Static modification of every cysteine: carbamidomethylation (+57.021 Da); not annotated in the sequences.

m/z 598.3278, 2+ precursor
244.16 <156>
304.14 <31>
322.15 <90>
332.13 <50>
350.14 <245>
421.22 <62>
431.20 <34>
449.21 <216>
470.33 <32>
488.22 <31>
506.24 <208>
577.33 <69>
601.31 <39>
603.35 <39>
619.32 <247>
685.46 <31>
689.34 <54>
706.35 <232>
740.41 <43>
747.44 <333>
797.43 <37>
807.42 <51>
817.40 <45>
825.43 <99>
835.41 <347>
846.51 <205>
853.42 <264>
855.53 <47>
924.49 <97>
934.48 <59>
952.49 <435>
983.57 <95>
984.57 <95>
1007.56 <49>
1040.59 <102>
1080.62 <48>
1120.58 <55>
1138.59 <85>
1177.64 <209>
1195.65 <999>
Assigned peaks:
* 449.21 = y4
* 706.35 = y6
* 807.42 = y7
* 747.44 = b6
* 1195.65 = precursor
Call: KFITEKMGNK
Confidence in the match: fairly confident, 90%
PTMs: none
Explained intensity: 32%
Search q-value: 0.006
Protein match: Dynein axonemal heavy chain 14 (DNAH14, Q0VDD8)
Residues: 3031-3040
Precursor neutral mass: 1194.641 Da
Order not fixed by the main ion series: K1-I3, E5-K6, M7-K10

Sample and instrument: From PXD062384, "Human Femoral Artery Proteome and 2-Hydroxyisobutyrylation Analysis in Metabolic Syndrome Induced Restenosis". This one is from Homo sapiens. Digestion protease: trypsin. MS instrument: timsTOF Pro. The peak lists were processed by MaxQuant, which moves fragments of known charge to their 1+ m/z.